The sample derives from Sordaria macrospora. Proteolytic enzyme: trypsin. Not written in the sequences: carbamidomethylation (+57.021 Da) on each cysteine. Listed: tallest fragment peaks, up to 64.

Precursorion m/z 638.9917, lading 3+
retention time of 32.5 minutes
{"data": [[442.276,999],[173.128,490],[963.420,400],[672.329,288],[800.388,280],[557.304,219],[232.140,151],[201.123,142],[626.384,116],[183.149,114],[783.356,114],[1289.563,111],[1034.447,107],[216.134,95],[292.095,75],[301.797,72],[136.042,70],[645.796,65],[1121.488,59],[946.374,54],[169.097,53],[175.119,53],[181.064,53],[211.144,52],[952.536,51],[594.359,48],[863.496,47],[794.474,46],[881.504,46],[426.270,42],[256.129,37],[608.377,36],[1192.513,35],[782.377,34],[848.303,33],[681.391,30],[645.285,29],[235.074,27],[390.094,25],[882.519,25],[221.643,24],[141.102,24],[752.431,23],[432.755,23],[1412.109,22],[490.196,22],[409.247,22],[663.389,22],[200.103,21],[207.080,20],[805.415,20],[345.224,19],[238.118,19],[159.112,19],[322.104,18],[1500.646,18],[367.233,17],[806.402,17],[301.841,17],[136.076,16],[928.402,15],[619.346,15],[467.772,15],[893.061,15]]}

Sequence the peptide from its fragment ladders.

Converting the precursor at m/z 638.9917 (3+) to neutral mass gives 1913.953 Da.

y-ion series, C-terminus onward, starting at 19.018 (water plus a proton):
y1 175.119: +156.101 = R
y2 232.140: +57.021 = G
y3 345.224: +113.084 = L/I
y4 442.276: +97.052 = P
y5 557.304: +115.028 = D
y6 672.329: +115.025 = D
y7 800.388: +128.059 = Q
y8 963.420: +163.032 = M(+31.99)
y9 1034.447: +71.027 = A
y10 1121.488: +87.041 = S
y11 1192.513: +71.025 = A
y12 1289.563: +97.050 = P
Gap from the last y ion to MH+: 625.40 = a stretch that the mass alone does not identify

b ions: N-terminus first, starting mass one proton (1.007):
b2 201.123: +200.116 = a gap that fits L/I + S, or T + V (order open)
b 626.384: +425.261 = a stretch that the mass alone does not identify
b 794.474: +168.090 = a gap that fits A + P (order open)
b 881.504: +87.030 = S
b 952.536: +71.032 = A

So far the sequence reads {200.116}{425.261}PASAM[Dioxidation]QDDPLGR, with masses in place of the unread parts. Any L could be I.

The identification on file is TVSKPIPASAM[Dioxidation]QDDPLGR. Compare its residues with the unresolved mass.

The gap of 200.116 is TV, calculated 200.116.
The gap of 425.261 is SKPI, calculated 425.264.
Whole peptide: calculated 1913.952 Da, measured 1913.953.

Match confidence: highly likely
Identified fragments: internal-PA-CO at 141.102; internal-PA at 169.097; a2 at 173.128; y1 at 175.119; internal-PI-CO at 183.149; b2 at 201.123; internal-AM[Dioxidation]-CO at 207.080; internal-PI at 211.144; internal-SK at 216.134; y4++ at 221.643; y2 at 232.140; internal-AM[Dioxidation] at 235.074; internal-PAS-H2O at 238.118; internal-PAS at 256.129; internal-M[Dioxidation]Q at 292.095; internal-SAM[Dioxidation] at 322.104; y3 at 345.224; internal-SKPI at 426.270; y4 at 442.276; b10-H2O++ at 467.772; internal-PASAM[Dioxidation] at 490.196; y5 at 557.304; b6-H2O at 608.377; b6 at 626.384; y12++ at 645.285; y6 at 672.329; y7-H2O at 782.377; y7-NH3 at 783.356; b8 at 794.474; y7 at 800.388; b9-H2O at 863.496; b9 at 881.504; b10 at 952.536; y8 at 963.420; y9 at 1034.447; y10 at 1121.488; y11 at 1192.513; y12 at 1289.563